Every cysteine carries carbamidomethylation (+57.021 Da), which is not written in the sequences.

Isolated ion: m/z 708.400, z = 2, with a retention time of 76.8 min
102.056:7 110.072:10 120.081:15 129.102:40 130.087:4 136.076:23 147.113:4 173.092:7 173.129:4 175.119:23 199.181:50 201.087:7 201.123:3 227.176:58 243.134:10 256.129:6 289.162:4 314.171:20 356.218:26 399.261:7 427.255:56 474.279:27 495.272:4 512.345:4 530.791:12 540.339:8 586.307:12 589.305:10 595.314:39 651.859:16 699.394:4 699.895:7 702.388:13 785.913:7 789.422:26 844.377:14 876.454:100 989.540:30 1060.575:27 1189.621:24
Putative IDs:
1. LLEAISSLDGKNR - 99%
Modified residues: none
Chemical formula: C60H106N18O21
Monoisotopic mass: 1414.7780 Da
Share of listed intensity explained: 84%
Bond coverage: 11 of 12
Protein: U3 small nucleolar RNA-associated protein 14 homolog A (UTP14A, Q9BVJ6)
Organism: Homo sapiens
Observed mass: 1414.785 Da
Peak labels: {"102.056": "immonium E", "173.092": "int. EA-CO", "173.129": "int. IS-CO", "175.119": "y1", "199.181": "a2", "201.087": "int. EA", "201.123": "int. IS", "227.176": "b2", "243.134": "int. LE", "289.162": "y2", "314.171": "int. LEA", "356.218": "b3", "399.261": "a4", "427.255": "b4", "474.279": "y4", "495.272": "y9^2", "512.345": "a5", "530.791": "y10^2", "540.339": "b5", "586.307": "y11-H2O^2", "589.305": "y5", "595.314": "y11^2", "651.859": "y12^2", "699.394": "p-H2O^2", "699.895": "p-H2O^2 iso1", "702.388": "y6", "789.422": "y7", "876.454": "y8", "989.540": "y9", "1060.575": "y10", "1189.621": "y11"}

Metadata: Biological source: Homo sapiens. Recorded for this sample: strain: K562; material: nuclear fraction; extract: total protein; method: nanoLC-MS/MS Q Exactive Plus, data-dependent. Digestion of the proteins employed trypsin. Peptides were fragmented with HCD.